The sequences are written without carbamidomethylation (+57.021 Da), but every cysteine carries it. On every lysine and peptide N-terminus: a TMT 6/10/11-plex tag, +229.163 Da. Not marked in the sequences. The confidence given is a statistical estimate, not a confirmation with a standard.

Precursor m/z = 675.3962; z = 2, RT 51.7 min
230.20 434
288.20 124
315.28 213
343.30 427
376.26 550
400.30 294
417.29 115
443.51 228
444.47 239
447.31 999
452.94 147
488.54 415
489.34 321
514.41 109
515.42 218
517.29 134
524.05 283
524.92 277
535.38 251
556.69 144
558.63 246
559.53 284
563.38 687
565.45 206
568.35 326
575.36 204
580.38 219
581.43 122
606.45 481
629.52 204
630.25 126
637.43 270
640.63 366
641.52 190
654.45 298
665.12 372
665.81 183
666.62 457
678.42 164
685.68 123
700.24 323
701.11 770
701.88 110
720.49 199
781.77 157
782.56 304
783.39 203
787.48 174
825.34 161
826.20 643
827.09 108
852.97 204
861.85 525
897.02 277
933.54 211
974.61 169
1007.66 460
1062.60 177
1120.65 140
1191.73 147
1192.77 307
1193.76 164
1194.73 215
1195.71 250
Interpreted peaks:
ion	m/z
y1 +K	376.26
y2 +A	447.31
y3 +Q	575.36
y5 +DP	787.48
y7 +GY	1007.66
b1 +L	343.30
b2 +G	400.30
b3 +Y	563.38
b4 +D	678.42
b7 +PQA	974.61
y6-17	933.54
a1	315.28
a3	535.38
precursor-18(2+)	666.62
Putative peptide: LGYDPQAK [99%]
Mods: only the fixed ones; Elemental formula: C56[13C]8H102N12[15N]2O17; Calculated mass: 1348.7756 Da; Mass error: +1.6 ppm; Matched intensity: 29%; Backbone bonds with an ion: 7 of 7; Neutral mass: 1348.778 Da

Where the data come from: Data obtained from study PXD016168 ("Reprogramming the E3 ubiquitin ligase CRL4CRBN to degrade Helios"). Source organism: Homo sapiens. Recorded for this sample: run type: fraction series; strain: Jurkat; material: cells; health: T-cell acute lymphoblastic leukemia cell line; time: 4 hours; tmt channels: vehicle (DMSO) x3, ALV1 1 µM, ALV2 1 µM; fraction: 15. Protease for the digest: trypsin. MS instrument: Orbitrap Fusion Lumos | fragmentation: CID. Fragment m/z values are accurate only to about 0.5.